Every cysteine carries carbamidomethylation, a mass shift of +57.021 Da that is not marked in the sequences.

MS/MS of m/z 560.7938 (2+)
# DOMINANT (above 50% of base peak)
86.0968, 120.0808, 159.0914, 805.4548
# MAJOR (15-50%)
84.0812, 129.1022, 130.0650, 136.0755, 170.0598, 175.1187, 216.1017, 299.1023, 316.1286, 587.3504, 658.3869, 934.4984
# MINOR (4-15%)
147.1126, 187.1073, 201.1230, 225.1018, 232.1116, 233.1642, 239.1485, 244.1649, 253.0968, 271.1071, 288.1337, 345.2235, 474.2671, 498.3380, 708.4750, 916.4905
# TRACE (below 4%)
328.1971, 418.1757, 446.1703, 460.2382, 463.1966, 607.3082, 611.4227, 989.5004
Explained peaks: 86.0968 is immonium L/I, 120.0808 is immonium F, 159.0914 is immonium W, 805.4548 is y7, 658.3869 is y6, 934.4984 is y8, 175.1187 is y1, 316.1286 is b2, 587.3504 is y5, 288.1337 is a2, 345.2235 is y3, 474.2671 is y4, 916.4905 is y8-H2O, 328.1971 is y3-NH3, 463.1966 is b3
Rank 1: WEFALEGLR
Certainty: 99%
Theoretical neutral mass: 1119.5713 Da
Cleavages seen: 7 of 8
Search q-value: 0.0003
Residues whose order the peaks leave open: G7-L8

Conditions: The digesting enzyme was trypsin. Spectra from Q Exactive HF.